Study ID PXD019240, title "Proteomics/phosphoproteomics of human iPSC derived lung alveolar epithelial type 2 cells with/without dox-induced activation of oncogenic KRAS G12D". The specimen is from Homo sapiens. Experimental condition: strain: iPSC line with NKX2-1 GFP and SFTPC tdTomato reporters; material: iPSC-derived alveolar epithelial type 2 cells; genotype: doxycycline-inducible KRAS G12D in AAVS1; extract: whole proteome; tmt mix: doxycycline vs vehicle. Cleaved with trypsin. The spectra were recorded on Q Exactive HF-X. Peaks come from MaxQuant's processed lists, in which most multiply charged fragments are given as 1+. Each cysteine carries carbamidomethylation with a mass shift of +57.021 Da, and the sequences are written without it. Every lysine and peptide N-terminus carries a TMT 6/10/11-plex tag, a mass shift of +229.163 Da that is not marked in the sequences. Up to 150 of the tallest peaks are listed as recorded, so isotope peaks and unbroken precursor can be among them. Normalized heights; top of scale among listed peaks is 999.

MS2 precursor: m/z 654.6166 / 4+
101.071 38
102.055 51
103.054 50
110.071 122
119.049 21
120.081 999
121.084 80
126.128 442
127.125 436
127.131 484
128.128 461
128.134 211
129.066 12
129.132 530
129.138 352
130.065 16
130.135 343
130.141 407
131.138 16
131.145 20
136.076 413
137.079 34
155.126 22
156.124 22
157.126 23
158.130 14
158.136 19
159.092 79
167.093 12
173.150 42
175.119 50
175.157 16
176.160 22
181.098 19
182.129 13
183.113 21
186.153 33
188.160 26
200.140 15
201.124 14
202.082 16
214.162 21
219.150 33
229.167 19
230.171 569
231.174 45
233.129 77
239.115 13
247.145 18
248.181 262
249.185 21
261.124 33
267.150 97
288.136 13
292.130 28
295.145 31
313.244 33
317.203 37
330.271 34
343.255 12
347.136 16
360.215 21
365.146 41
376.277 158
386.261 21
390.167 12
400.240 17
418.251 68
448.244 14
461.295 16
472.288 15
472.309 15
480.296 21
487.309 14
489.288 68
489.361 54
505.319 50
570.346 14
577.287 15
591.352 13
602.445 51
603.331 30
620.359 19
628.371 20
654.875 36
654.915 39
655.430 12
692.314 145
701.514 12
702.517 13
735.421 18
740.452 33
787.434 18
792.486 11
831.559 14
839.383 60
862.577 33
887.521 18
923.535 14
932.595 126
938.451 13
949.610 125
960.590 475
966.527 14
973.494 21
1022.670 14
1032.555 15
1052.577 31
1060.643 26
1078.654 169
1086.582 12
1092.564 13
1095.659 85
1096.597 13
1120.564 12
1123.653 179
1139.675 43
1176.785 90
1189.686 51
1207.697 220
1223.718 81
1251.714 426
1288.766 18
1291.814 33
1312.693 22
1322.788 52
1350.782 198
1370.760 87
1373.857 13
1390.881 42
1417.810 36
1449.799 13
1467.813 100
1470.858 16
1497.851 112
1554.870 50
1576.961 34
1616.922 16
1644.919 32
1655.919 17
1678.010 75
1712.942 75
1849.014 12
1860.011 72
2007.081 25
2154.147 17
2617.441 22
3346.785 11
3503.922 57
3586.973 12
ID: SMEDFVTWVDSSKIKR
Confidence: 0.99
Close rivals: none close
Modified residues: only the fixed ones
Chemical formula: C109[13C]12H194N25[15N]3O33S
Theoretical neutral mass: 2614.4397 Da
Mass error: -0.9 ppm
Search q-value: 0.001
Protein: U3 small nucleolar ribonucleoprotein protein IMP3 (IMP3, Q9NV31)
Residues: 153-168
Protein's organism: Homo sapiens
Neutral mass: 2614.437 Da
Stretches of unproven order: S11-K15
Annotation:
m/z 102.055: immonium E
m/z 120.081: immonium F
m/z 121.084: immonium F M+1
m/z 126.128: reporter
m/z 127.125: reporter
m/z 127.131: reporter
m/z 128.128: reporter
m/z 128.134: reporter
m/z 129.132: reporter
m/z 129.138: reporter
m/z 130.135: reporter
m/z 130.141: reporter
m/z 131.138: reporter
m/z 131.145: reporter
m/z 159.092: immonium W
m/z 175.119: y1
m/z 230.171: whole tag
m/z 231.174: whole tag M+1
m/z 317.203: b1
m/z 448.244: b2
m/z 577.287: b3
m/z 692.314: b4
m/z 839.383: b5
m/z 938.451: b6
m/z 1176.785: y6
m/z 1291.814: y7
m/z 1373.857: y8-17
m/z 1390.881: y8
m/z 1576.961: y9
m/z 1678.010: y10